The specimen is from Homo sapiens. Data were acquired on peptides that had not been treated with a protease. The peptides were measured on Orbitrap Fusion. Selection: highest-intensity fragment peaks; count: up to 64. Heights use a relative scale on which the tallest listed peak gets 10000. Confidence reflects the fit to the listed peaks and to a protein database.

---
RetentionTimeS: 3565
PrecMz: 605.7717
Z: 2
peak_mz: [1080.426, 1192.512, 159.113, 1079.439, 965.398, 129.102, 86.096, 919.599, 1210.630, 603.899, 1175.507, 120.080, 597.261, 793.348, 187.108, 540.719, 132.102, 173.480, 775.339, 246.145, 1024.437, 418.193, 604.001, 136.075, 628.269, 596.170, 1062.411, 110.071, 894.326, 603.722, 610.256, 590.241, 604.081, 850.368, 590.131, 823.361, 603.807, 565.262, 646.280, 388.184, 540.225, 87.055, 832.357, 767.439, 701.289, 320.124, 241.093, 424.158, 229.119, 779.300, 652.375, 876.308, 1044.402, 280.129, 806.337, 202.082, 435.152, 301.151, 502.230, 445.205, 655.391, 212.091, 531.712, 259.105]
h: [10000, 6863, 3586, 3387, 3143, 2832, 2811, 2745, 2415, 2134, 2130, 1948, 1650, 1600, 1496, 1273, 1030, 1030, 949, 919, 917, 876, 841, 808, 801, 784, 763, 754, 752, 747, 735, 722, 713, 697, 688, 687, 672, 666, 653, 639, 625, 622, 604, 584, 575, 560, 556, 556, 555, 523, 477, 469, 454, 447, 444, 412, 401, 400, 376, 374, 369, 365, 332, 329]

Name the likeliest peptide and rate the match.
SVGGSGGGSFGDNL
Estimated confidence: 0.99

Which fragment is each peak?
86.096 is imm. L/I; 87.055 is imm. N; 120.080 is imm. F; 132.102 is y1; 159.113 is a2; 187.108 is b2; 202.082 is internal-GGS; 229.119 is y2-NH3; 246.145 is y2; 259.105 is internal-GGSG; 301.151 is b4; 320.124 is internal-FGD; 388.184 is b5; 418.193 is y4; 445.205 is b6; 502.230 is b7; 565.262 is y5; 597.261 is precursor-NH3²⁺; 628.269 is b9-H2O; 646.280 is b9; 775.339 is b10-H2O; 793.348 is b10; 806.337 is y9-NH3; 823.361 is y9; 832.357 is b11-H2O; 850.368 is b11; 965.398 is b12; 1024.437 is y12; 1062.411 is b13-NH3; 1079.439 is b13

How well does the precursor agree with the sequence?
+2.2 ppm, based on a calculated m/z of 605.7704.

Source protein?
Prelamin-A/C (LMNA, P02545), residues 628 to 641.

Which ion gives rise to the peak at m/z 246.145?
m/z 246.145 is due to y2, that is, the last 2 residues (NL), charge 1+.